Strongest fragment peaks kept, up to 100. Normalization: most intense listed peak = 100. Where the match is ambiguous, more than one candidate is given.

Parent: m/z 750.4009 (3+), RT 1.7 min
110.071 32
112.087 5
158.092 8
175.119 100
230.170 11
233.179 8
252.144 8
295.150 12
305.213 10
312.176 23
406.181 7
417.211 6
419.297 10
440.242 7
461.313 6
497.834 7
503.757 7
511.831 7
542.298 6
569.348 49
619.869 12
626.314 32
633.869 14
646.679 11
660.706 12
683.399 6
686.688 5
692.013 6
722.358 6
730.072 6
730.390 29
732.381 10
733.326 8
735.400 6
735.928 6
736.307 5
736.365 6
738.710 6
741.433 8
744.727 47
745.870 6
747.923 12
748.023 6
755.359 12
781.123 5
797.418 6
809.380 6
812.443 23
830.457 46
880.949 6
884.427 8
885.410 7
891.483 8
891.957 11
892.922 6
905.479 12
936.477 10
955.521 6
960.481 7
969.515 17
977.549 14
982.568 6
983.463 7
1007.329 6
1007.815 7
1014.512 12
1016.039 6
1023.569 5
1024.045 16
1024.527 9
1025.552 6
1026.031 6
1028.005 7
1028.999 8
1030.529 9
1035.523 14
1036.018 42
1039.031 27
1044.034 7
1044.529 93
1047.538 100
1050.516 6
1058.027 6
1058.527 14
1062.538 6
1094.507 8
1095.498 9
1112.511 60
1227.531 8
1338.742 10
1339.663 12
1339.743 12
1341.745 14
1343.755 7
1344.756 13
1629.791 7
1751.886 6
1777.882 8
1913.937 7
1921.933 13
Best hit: (tmtpro)-RK(tmtpro)EDEVEEWQHR
How sure: firm, 99%
PTMs: a TMTpro tag on the N-terminus and a TMTpro tag on K2
Matched intensity: 37%
Bond coverage: 10 of 11
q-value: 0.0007
Taxon: Homo sapiens
Measured neutral mass: 2248.181 Da
Residues the ladder does not order: K2-E3
Annotation: 175.119 y1; 312.176 y2; 440.242 y3; 626.314 y4; 755.359 y5; 983.463 y7; 1112.511 y8; 1227.531 y9; 461.313 b1; 511.831 b3^2+; 569.348 b4^2+; 633.869 b5^2+; 683.399 b6^2+; 747.923 b7^2+; 812.443 b8^2+; 905.479 b9^2+; 969.515 b10^2+; 158.092 y1-NH3; 295.150 y2-NH3; 1094.507 y8-H2O; 1095.498 y8-NH3; 744.727 parent-NH3^3+; 110.071 imm H; 112.087 imm R-NH3; 305.213 tag ion

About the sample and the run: Taxonomy: Homo sapiens. Experimental condition: run type: fraction series; material: spinal cord tissue; extract: high-pH reversed-phase peptide fraction; fraction: 56. Protein digestion was performed with trypsin. The measurements used Orbitrap Astral as the mass spectrometer and HCD for fragmentation.